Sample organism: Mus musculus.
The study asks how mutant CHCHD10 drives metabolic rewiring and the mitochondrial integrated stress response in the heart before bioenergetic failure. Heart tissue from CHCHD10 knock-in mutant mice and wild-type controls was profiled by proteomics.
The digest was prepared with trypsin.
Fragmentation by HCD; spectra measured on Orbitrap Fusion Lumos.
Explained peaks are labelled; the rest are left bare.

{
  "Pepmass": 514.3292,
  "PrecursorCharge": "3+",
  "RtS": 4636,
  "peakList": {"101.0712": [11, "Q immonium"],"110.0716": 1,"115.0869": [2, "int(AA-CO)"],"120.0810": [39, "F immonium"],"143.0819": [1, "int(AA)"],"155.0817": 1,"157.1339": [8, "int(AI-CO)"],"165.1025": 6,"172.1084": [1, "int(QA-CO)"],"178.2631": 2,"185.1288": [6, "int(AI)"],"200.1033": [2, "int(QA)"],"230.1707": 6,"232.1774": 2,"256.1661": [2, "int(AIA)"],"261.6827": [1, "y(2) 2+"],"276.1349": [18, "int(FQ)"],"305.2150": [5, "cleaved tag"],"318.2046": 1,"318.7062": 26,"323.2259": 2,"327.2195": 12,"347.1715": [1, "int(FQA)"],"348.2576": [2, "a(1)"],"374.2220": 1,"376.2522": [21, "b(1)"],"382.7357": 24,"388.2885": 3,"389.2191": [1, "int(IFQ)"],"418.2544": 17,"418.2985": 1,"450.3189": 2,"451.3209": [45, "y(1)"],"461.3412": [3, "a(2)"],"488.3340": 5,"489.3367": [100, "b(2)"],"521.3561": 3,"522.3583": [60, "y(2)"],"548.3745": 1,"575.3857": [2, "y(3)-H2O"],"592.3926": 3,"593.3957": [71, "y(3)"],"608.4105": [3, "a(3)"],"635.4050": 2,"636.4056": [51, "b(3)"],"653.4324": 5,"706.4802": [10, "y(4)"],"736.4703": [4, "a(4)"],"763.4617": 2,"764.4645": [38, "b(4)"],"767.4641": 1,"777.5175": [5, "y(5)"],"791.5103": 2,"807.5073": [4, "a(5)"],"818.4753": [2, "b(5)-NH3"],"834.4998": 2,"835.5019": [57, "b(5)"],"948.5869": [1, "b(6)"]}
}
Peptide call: (tmtpro)-AIFQAIAAK(tmtpro) [99%]
Modifications: a TMTpro tag on the N-terminus and a TMTpro tag on K9
Elemental formula: C60[13C]14H123N13[15N]4O17
Mass error: +1.5 ppm
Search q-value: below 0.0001
Source protein: 6-phosphogluconate dehydrogenase, decarboxylating (Pgd, Q9DCD0)
Location: 155-163
Measured neutral mass: 1539.966 Da